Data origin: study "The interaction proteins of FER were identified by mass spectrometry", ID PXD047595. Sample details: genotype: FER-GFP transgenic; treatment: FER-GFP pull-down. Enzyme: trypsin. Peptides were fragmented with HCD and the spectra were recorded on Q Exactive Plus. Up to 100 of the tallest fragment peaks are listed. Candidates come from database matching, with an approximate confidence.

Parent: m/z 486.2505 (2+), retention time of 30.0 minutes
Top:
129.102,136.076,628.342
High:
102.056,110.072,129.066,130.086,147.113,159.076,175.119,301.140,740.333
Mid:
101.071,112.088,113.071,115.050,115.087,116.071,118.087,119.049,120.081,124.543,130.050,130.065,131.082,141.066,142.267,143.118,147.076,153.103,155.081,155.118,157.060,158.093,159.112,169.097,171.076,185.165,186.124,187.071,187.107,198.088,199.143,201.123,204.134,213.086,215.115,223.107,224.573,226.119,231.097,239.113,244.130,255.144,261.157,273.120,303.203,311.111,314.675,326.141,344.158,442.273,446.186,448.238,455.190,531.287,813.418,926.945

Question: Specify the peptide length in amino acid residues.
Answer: Length: 11 residues.

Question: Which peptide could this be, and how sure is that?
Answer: TGGGAPGGIER
P(correct): 0.98

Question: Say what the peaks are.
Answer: 102.056: immonium E, 112.088: immonium R-NH3, 131.082: a2, 141.066: b2-H2O, 158.093: y1-NH3, 159.076: b2, 175.119: y1, 198.088: b3-H2O, 226.119: int GAP, 273.120: b4, 314.675: y6(2+), 344.158: b5, 531.287: y5, 628.342: y6, 813.418: y9

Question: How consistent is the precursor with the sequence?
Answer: The computed m/z is 486.2489; the error is therefore +3.3 ppm.

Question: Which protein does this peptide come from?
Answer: Uncharacterized protein At1g15400 (At1g15400, Q9XI29), residues 71 to 81.

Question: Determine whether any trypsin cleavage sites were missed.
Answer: No, none.